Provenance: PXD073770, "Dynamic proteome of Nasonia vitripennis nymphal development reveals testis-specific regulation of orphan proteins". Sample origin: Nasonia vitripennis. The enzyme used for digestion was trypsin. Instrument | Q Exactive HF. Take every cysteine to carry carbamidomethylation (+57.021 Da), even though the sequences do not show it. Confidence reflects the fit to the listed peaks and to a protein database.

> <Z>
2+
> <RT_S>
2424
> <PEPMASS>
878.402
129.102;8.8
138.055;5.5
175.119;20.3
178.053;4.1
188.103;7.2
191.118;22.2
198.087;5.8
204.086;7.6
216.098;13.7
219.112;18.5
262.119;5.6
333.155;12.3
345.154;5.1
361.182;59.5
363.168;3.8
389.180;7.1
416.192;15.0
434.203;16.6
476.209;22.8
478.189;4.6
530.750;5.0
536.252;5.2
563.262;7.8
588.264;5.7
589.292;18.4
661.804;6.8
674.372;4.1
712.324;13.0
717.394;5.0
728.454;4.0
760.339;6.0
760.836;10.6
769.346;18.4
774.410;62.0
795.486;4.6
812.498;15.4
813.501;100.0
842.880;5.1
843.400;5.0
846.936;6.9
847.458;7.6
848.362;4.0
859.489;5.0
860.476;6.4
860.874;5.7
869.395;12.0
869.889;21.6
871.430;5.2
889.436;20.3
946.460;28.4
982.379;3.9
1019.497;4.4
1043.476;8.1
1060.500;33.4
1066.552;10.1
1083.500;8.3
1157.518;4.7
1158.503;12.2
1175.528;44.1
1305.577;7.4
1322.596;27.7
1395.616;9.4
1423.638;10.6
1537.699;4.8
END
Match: AFNTFDNGN(deam)GKIDGER (prob. 99%)
Modifications: deamidation on N9
Chemical formula: C74H110N22O28
Monoisotopic mass: 1754.7860 Da
Explained intensity: 73%
Backbone bonds with an ion: 14 of 15
Protein match: EF-hand domain-containing protein (100115182, K7IPE2)
Protein's organism: Nasonia vitripennis
Ion assignments:
mz,ion
175.119,y1
188.103,internal NT-CO
191.118,a2
198.087,internal NT-H2O
216.098,internal NT
219.112,b2
262.119,internal FN
333.155,b3
345.154,internal FNT-H2O
361.182,y3
363.168,internal FNT
416.192,b4-H2O
434.203,b4
476.209,y4
478.189,internal NTFD
530.750,y10²⁺
563.262,b5-H2O
588.264,y11²⁺
589.292,y5
661.804,y12²⁺
712.324,y13²⁺
717.394,y6
760.339,y14-H2O²⁺
760.836,y14-NH3²⁺
769.346,y14²⁺
774.410,y7
842.880,y15²⁺
869.395,prec-H2O²⁺
869.889,prec-NH3²⁺
871.430,y8-H2O
889.436,y8
946.460,y9
1043.476,y10-NH3
1060.500,y10
1157.518,y11-H2O
1158.503,y11-NH3
1175.528,y11
1305.577,y12-NH3
1322.596,y12
1395.616,b13
1423.638,y13
1537.699,y14